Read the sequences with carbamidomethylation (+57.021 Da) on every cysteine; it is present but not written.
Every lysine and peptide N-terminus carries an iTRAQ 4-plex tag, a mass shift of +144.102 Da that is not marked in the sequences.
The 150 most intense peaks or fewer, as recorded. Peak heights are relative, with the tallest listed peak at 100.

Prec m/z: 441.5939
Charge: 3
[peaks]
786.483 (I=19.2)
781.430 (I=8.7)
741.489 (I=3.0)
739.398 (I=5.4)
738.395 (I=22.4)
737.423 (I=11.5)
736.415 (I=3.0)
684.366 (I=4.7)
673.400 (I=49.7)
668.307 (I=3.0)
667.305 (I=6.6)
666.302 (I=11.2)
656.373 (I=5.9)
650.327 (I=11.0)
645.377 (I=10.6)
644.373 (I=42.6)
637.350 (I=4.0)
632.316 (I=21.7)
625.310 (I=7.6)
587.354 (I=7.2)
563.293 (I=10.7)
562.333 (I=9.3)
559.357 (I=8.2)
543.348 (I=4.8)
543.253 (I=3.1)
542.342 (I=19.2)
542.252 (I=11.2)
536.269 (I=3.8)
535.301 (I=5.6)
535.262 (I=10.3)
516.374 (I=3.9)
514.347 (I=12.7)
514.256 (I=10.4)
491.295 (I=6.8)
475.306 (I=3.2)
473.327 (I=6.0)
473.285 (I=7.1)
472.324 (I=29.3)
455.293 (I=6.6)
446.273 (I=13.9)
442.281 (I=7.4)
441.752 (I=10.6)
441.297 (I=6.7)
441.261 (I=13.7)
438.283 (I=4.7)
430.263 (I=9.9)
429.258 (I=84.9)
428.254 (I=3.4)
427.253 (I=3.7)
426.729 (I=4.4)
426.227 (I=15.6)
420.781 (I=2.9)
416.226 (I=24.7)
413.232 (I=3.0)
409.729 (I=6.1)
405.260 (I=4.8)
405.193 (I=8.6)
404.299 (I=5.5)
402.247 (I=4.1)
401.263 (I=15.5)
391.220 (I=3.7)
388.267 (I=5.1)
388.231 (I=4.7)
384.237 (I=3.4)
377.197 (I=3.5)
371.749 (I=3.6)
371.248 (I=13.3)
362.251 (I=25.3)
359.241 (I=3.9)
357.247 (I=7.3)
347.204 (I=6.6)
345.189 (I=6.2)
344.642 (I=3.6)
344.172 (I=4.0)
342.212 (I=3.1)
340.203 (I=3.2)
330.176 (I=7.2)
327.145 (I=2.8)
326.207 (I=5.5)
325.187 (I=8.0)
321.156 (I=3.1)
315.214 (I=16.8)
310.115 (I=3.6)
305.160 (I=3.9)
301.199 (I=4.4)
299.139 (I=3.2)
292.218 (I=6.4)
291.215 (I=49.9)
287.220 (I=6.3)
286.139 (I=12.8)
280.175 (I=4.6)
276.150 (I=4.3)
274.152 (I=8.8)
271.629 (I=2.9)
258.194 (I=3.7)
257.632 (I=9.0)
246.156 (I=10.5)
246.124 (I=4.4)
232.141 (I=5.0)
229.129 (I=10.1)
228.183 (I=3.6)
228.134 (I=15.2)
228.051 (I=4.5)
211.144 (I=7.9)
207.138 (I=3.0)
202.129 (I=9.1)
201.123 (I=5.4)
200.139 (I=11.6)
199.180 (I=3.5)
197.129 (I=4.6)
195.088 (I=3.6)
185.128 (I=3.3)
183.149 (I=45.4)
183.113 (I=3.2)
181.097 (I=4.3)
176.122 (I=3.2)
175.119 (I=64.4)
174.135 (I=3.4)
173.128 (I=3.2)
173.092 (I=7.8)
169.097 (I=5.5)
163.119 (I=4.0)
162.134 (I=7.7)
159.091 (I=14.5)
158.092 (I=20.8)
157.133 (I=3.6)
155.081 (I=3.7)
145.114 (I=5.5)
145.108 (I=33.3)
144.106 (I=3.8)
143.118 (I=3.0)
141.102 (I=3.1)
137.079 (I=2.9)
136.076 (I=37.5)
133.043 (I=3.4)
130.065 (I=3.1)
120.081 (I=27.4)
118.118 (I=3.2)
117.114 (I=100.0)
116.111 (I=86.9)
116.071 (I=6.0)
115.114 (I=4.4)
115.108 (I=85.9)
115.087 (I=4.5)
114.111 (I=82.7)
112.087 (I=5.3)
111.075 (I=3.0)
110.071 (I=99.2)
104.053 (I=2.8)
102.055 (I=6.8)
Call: GLNIHGDLLAR (prob. 99%)
Formula: C55[13C]3H99N18[15N]O16; Theoretical neutral mass: 1321.7588 Da; Precursor mass error: +0.8 ppm; Precursor neutral mass: 1321.760 Da
Identified fragments: tag reporter at 117.11; Imm-H at 110.07; tag reporter at 116.11; tag reporter at 115.11; b3 at 429.26; tag reporter at 114.11; y1 at 175.12; y6 at 644.37; whole tag at 145.11; y4 at 472.32; y1-NH3 at 158.09; b4 at 542.34; b2 at 315.21; b7++ at 426.23; a3 at 401.26; int. GDL at 286.14; a4 at 514.35; y6 isotope at 645.38; y2 at 246.16; y2-NH3 at 229.13; b3 isotope at 430.26; b1 at 202.13; y7 at 781.43; y5 at 587.35; y4-NH3 at 455.29; a2 at 287.22; y4 isotope at 473.33; Imm-R-NH3 at 112.09; b4 isotope at 543.35; b7++ isotope at 426.73; tag reporter at 115.11; y3 at 359.24; y7++ at 391.22; int. HGD at 310.12; a1 at 174.14; y1 isotope at 176.12; tag reporter isotope at 118.12; b5++ at 340.20; y3-NH3 at 342.21; Imm-H isotope at 111.08

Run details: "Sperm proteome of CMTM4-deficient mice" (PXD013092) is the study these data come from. The sample derives from Mus musculus. Experimental condition: material: sperm; itraq mix: Cmtm4 knockout and wild type. Peptides were generated by digestion with trypsin. Source instrument: Q Exactive.